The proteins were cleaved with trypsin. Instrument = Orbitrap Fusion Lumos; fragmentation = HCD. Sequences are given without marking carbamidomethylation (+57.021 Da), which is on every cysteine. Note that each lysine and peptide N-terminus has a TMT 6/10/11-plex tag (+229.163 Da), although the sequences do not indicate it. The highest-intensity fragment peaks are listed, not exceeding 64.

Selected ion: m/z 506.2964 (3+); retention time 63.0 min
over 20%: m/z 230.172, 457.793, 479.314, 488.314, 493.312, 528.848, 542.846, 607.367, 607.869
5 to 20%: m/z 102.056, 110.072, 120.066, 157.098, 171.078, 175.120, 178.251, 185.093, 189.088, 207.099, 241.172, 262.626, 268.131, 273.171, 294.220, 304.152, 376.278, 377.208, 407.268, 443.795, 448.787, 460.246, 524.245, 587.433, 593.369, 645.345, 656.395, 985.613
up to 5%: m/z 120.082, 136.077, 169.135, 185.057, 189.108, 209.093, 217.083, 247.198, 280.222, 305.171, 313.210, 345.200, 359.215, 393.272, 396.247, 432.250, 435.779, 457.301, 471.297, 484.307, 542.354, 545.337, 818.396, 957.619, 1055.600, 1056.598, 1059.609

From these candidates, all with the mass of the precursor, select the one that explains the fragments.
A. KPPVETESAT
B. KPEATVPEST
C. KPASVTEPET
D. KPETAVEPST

The answer is D, KPETAVEPST.

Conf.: 99%
Matched peaks: 120.066 y1 | 207.099 y2 | 304.152 y3 | 587.433 b1 | 294.220 b1++ | 407.268 b3++ | 457.793 b4++ | 985.613 b5 | 493.312 b5++ | 542.846 b6++ | 607.367 b7++ | 102.056 y1-H2O | 189.088 y2-H2O | 448.787 b4-H2O++ | 484.307 b5-H2O++ | 957.619 a5 | 157.098 internal PS-CO | 185.093 internal PS | 230.172 intact tag | 607.869 b7++ M+1